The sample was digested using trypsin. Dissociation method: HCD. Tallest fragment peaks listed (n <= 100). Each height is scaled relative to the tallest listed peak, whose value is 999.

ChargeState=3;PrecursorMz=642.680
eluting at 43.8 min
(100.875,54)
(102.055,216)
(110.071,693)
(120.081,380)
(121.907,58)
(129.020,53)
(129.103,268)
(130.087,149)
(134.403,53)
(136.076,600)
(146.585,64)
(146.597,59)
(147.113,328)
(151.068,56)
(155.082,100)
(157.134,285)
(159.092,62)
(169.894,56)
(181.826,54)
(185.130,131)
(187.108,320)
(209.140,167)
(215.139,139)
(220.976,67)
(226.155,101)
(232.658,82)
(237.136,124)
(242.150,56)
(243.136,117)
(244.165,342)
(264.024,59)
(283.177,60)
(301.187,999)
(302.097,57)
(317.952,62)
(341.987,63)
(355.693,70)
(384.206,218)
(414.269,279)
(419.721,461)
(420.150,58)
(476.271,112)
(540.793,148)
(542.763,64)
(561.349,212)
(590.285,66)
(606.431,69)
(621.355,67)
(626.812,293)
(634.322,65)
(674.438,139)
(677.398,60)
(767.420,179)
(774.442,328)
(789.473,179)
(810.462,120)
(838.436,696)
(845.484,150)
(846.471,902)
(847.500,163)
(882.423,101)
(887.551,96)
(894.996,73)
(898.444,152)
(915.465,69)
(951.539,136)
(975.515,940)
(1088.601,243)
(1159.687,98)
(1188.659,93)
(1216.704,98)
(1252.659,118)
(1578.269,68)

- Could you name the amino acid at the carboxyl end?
  Lysine, written K.

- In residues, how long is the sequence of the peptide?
  A total of 18 residues.

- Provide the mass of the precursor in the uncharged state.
  That works out to 1925.018 Da: (m/z − 1.00728) × 3.

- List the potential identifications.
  {"HVRVM[+15.9949]AGALEGDIFIGPK": 0.99}

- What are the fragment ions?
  {"y3": 301.187, "y9": 975.515, "y8": 846.471, "b8": 838.436, "immonium H": 110.071, "b8++": 419.721, "immonium F": 120.081, "y2": 244.165, "y1": 147.113, "b8-CH4SO": 774.442, "b12++": 626.812, "int AL-CO": 157.134, "y4": 414.269, "y1-H2O": 129.103, "y10": 1088.601, "b7++": 384.206, "immonium E": 102.055, "y5": 561.349, "a2": 209.140, "y1-NH3": 130.087, "b10++": 540.793, "int LE-CO": 215.139, "int AL": 185.130, "b2": 237.136, "int LE": 243.136, "b9++": 476.271, "y2-H2O": 226.155, "int GP": 155.082, "y17++": 894.996, "b6++": 355.693, "y3-H2O": 283.177, "int EGD": 302.097, "int GAL": 242.150}

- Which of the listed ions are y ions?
  y1, y2, y3, y4, y5, y8, y9, y10 and y17.

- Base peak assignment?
  m/z 301.187 is labelled y3, which refers to the last 3 residues (GPK), charge 1+.